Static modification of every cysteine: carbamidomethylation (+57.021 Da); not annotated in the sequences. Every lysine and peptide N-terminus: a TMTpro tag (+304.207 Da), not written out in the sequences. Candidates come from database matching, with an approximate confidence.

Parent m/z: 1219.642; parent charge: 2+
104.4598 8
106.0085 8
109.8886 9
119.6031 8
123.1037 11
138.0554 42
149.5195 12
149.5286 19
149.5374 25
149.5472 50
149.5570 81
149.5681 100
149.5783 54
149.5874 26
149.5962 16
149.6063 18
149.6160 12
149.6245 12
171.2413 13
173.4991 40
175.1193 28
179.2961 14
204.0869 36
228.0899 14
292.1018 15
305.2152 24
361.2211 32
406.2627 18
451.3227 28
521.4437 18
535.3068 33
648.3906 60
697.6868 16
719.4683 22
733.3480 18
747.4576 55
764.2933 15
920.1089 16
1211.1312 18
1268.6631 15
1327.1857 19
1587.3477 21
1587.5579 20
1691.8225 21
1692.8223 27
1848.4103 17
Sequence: TEIVPLFTNLASDEQDSVR (prob. 0.90)
PTMs: only the fixed ones | Cleavages seen: 7 of 18 | Taxon: Mus musculus | Precursor neutral mass: 2437.269 Da | Order not shown by the fragments: P5-D13, E14-D16, S17-V18
Interpreted peaks:
| m/z | ion |
|---|---|
| 175.12 | y1 |
| 305.22 | intact tag |
| 361.22 | y3 |
| 406.26 | b1 |
| 535.31 | b2 |
| 648.39 | b3 |
| 719.47 | a4 |
| 733.35 | y6 |
| 747.46 | b4 |
| 1211.13 | p-NH3++ |
| 1691.82 | y15 |
| 1692.82 | y15 M+1 |

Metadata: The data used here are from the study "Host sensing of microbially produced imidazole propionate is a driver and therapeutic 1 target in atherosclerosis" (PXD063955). Sample species: Mus musculus. Digestion was done with trypsin. Instrument = Orbitrap Fusion; fragmentation = HCD.